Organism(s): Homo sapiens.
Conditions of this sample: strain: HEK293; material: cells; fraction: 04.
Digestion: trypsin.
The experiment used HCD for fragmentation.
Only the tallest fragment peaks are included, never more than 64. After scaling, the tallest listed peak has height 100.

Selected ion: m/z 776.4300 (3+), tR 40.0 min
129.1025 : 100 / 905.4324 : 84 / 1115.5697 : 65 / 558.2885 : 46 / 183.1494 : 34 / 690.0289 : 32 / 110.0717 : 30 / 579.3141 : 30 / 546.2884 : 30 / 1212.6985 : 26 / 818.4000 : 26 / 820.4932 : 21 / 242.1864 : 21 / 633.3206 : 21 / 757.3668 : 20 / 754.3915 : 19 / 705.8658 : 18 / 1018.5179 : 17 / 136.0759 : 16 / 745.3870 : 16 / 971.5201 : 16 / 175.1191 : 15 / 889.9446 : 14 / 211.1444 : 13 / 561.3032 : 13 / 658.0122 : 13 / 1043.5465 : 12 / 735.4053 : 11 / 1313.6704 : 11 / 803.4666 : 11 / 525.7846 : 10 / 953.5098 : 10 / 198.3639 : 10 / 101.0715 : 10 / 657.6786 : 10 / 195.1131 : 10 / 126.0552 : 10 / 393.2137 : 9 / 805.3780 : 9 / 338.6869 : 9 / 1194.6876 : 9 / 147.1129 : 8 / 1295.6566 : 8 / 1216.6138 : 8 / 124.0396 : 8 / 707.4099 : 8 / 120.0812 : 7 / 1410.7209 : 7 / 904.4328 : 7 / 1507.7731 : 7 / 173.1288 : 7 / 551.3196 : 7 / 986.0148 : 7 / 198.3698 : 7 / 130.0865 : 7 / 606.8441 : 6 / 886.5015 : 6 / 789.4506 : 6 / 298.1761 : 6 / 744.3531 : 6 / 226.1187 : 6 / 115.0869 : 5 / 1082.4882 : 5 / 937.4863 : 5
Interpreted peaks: 101.0715 = Q immonium, 129.1025 = y1-H2O, 130.0865 = y1-NH3, 147.1129 = y1, 183.1494 = internal-LP-CO, 195.1131 = internal-PP, 211.1444 = internal-LP, 242.1864 = b2, 298.1761 = internal-SLP, 393.2137 = internal-PPPT, 546.2884 = y5, 558.2885 = y11²⁺, 579.3141 = internal-PPPSSL, 633.3206 = y6, 705.8658 = y14²⁺, 707.4099 = b7, 744.3531 = y7-NH3, 745.3870 = y15-H2O²⁺, 754.3915 = y15²⁺, 803.4666 = b8-NH3, 818.4000 = y8, 820.4932 = b8, 905.4324 = y9, 937.4863 = y19-H2O²⁺, 986.0148 = y20-H2O²⁺, 1018.5179 = y10, 1043.5465 = y21²⁺, 1115.5697 = y11, 1194.6876 = b12-H2O, 1212.6985 = b12, 1216.6138 = y12, 1295.6566 = y13-H2O, 1313.6704 = y13, 1410.7209 = y14, 1507.7731 = y15
Shortlist:
1. LKPPPSSLPPPTPISGQSPSSQK, very strong
Bonds covered: 13 of 22
Protein match: Histone acetyltransferase KAT6B (KAT6B, Q8WYB5)
Position in protein: 487-509
Observed mass: 2326.268 Da
Stretches of unproven order: L1-K2, P3-S7, G16-Q17, P19-Q22